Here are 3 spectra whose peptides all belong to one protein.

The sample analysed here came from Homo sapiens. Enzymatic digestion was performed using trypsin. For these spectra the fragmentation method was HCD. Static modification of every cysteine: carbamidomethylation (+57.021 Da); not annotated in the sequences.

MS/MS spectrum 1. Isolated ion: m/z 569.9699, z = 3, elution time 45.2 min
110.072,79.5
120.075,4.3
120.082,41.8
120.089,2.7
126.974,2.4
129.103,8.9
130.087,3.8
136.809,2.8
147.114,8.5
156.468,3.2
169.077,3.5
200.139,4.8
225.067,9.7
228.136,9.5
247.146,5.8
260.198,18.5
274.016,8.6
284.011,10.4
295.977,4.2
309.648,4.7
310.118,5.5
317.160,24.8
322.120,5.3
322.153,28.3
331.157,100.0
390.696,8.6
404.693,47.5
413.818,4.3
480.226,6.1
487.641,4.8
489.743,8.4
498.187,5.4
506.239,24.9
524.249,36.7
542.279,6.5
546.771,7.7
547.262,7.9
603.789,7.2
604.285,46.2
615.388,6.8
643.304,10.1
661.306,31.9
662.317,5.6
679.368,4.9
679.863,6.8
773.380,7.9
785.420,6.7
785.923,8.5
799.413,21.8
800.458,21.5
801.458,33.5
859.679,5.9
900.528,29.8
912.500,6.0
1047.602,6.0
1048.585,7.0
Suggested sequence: HGDLTHFVAN(deam)NLQLK [fairly confident]; else HGDLTHFVANN(deam)LQLK [doubtful]
Peak annotations, assuming the first:
110.072,79.5 (Imm-H)
120.075,4.3 (unknown)
120.082,41.8 (Imm-F)
120.089,2.7 (unknown)
126.974,2.4 (unknown)
129.103,8.9 (y1-H2O)
130.087,3.8 (y1-NH3)
136.809,2.8 (unknown)
147.114,8.5 (y1)
156.468,3.2 (unknown)
169.077,3.5 (unknown)
200.139,4.8 (int NL-CO)
225.067,9.7 (unknown)
228.136,9.5 (int NL)
247.146,5.8 (int FV)
260.198,18.5 (y2)
274.016,8.6 (unknown)
284.011,10.4 (unknown)
295.977,4.2 (unknown)
309.648,4.7 (unknown)
310.118,5.5 (b3)
317.160,24.8 (unknown)
322.120,5.3 (unknown)
322.153,28.3 (b6-H2O++)
331.157,100.0 (b6++)
390.696,8.6 (unknown)
404.693,47.5 (b7++)
413.818,4.3 (unknown)
480.226,6.1 (unknown)
487.641,4.8 (unknown)
489.743,8.4 (b9++)
498.187,5.4 (unknown)
506.239,24.9 (b5-H2O)
524.249,36.7 (b5)
542.279,6.5 (unknown)
546.771,7.7 (unknown)
547.262,7.9 (b10++)
603.789,7.2 (unknown)
604.285,46.2 (b11++)
615.388,6.8 (y5)
643.304,10.1 (b6-H2O)
661.306,31.9 (b6)
662.317,5.6 (unknown)
679.368,4.9 (unknown)
679.863,6.8 (unknown)
773.380,7.9 (unknown)
785.420,6.7 (unknown)
785.923,8.5 (y14++)
799.413,21.8 (unknown)
800.458,21.5 (unknown)
801.458,33.5 (y7)
859.679,5.9 (unknown)
900.528,29.8 (y8)
912.500,6.0 (unknown)
1047.602,6.0 (y9)
1048.585,7.0 (unknown)

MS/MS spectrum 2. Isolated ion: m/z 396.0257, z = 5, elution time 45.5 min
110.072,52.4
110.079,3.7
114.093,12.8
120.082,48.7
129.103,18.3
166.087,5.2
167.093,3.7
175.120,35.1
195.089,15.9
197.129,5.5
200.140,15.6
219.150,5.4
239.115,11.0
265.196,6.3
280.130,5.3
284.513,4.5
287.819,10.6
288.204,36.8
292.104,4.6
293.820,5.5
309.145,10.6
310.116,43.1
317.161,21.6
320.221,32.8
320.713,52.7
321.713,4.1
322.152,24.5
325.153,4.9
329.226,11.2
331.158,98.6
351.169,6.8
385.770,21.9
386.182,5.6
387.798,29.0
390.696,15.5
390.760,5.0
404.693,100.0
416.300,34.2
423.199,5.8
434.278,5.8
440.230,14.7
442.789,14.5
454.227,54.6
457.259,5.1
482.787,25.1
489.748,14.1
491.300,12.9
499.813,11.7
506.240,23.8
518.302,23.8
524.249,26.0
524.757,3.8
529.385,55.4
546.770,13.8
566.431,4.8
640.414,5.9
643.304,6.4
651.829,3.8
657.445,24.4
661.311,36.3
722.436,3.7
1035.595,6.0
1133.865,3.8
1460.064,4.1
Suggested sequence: HGDLTHFVANNLQLKIR [confident]
Peak annotations:
110.072,52.4 (Imm-H)
110.079,3.7 (unknown)
114.093,12.8 (unknown)
120.082,48.7 (Imm-F)
129.103,18.3 (unknown)
166.087,5.2 (unknown)
167.093,3.7 (a2)
175.120,35.1 (y1)
195.089,15.9 (b2)
197.129,5.5 (unknown)
200.140,15.6 (y3-NH3++)
219.150,5.4 (unknown)
239.115,11.0 (int TH)
265.196,6.3 (y4++)
280.130,5.3 (unknown)
284.513,4.5 (unknown)
287.819,10.6 (unknown)
288.204,36.8 (y2)
292.104,4.6 (b3-H2O)
293.820,5.5 (unknown)
309.145,10.6 (unknown)
310.116,43.1 (b3)
317.161,21.6 (unknown)
320.221,32.8 (unknown)
320.713,52.7 (y5-NH3++)
321.713,4.1 (unknown)
322.152,24.5 (b6-H2O++)
325.153,4.9 (unknown)
329.226,11.2 (y5++)
331.158,98.6 (b6++)
351.169,6.8 (unknown)
385.770,21.9 (y6++)
386.182,5.6 (int THF)
387.798,29.0 (unknown)
390.696,15.5 (unknown)
390.760,5.0 (unknown)
404.693,100.0 (b7++)
416.300,34.2 (y3)
423.199,5.8 (b4)
434.278,5.8 (y7-NH3++)
440.230,14.7 (unknown)
442.789,14.5 (y7++)
454.227,54.6 (b8++)
457.259,5.1 (unknown)
482.787,25.1 (unknown)
489.748,14.1 (b9++)
491.300,12.9 (y8-NH3++)
499.813,11.7 (y8++)
506.240,23.8 (b5-H2O)
518.302,23.8 (unknown)
524.249,26.0 (b5)
524.757,3.8 (unknown)
529.385,55.4 (y4)
546.770,13.8 (b10++)
566.431,4.8 (unknown)
640.414,5.9 (y5-NH3)
643.304,6.4 (b6-H2O)
651.829,3.8 (unknown)
657.445,24.4 (y5)
661.311,36.3 (b6)
722.436,3.7 (unknown)
1035.595,6.0 (unknown)
1133.865,3.8 (unknown)
1460.064,4.1 (unknown)

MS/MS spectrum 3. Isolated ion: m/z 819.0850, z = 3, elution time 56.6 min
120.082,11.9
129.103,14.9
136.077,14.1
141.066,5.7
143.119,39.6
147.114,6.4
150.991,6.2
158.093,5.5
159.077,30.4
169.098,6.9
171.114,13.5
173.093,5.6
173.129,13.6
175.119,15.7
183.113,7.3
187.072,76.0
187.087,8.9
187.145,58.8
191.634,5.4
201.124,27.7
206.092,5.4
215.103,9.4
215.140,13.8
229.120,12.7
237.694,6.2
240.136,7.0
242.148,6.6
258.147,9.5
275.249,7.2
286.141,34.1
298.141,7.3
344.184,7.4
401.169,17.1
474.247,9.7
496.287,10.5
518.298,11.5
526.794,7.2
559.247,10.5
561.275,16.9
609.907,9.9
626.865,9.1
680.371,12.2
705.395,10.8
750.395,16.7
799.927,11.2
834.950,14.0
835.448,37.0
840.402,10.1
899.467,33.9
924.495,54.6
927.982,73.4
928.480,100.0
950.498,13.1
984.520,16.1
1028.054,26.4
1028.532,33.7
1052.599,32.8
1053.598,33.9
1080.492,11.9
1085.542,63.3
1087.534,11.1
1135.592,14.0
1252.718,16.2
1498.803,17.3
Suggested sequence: DAVDSLGEAVDMSIKGMYTLLAR [confident]
Peak annotations:
120.082,11.9 (unknown)
129.103,14.9 (unknown)
136.077,14.1 (Imm-Y)
141.066,5.7 (unknown)
143.119,39.6 (int AV-CO)
147.114,6.4 (unknown)
150.991,6.2 (unknown)
158.093,5.5 (y1-NH3)
159.077,30.4 (a2)
169.098,6.9 (unknown)
171.114,13.5 (int AV)
173.093,5.6 (unknown)
173.129,13.6 (int SL-CO)
175.119,15.7 (y1)
183.113,7.3 (int SL-H2O)
187.072,76.0 (b2)
187.087,8.9 (unknown)
187.145,58.8 (int TL-CO)
191.634,5.4 (unknown)
201.124,27.7 (int SL)
206.092,5.4 (unknown)
215.103,9.4 (int VD)
215.140,13.8 (int TL)
229.120,12.7 (unknown)
237.694,6.2 (unknown)
240.136,7.0 (unknown)
242.148,6.6 (unknown)
258.147,9.5 (a3)
275.249,7.2 (unknown)
286.141,34.1 (b3)
298.141,7.3 (unknown)
344.184,7.4 (unknown)
401.169,17.1 (b4)
474.247,9.7 (unknown)
496.287,10.5 (unknown)
518.298,11.5 (y9-NH3++)
526.794,7.2 (y9++)
559.247,10.5 (unknown)
561.275,16.9 (unknown)
609.907,9.9 (unknown)
626.865,9.1 (y11++)
680.371,12.2 (unknown)
705.395,10.8 (unknown)
750.395,16.7 (unknown)
799.927,11.2 (unknown)
834.950,14.0 (y15++)
835.448,37.0 (unknown)
840.402,10.1 (unknown)
899.467,33.9 (y16++)
924.495,54.6 (y8)
927.982,73.4 (y17++)
928.480,100.0 (y17++ M+1)
950.498,13.1 (unknown)
984.520,16.1 (y18++)
1028.054,26.4 (y19++)
1028.532,33.7 (unknown)
1052.599,32.8 (y9)
1053.598,33.9 (y9 M+1)
1080.492,11.9 (unknown)
1085.542,63.3 (y20++)
1087.534,11.1 (unknown)
1135.592,14.0 (unknown)
1252.718,16.2 (y11)
1498.803,17.3 (y13)

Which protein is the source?
BLOC-1-related complex subunit 6 (BORCS6, Q96GS4).

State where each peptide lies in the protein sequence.
HGDLTHFVANNLQLK (210-224), HGDLTHFVANNLQLKIR (210-226), DAVDSLGEAVDMSIKGMYTLLAR (302-324).

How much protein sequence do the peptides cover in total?
The peptides cover 40 of the 357 residues, i.e. 11%.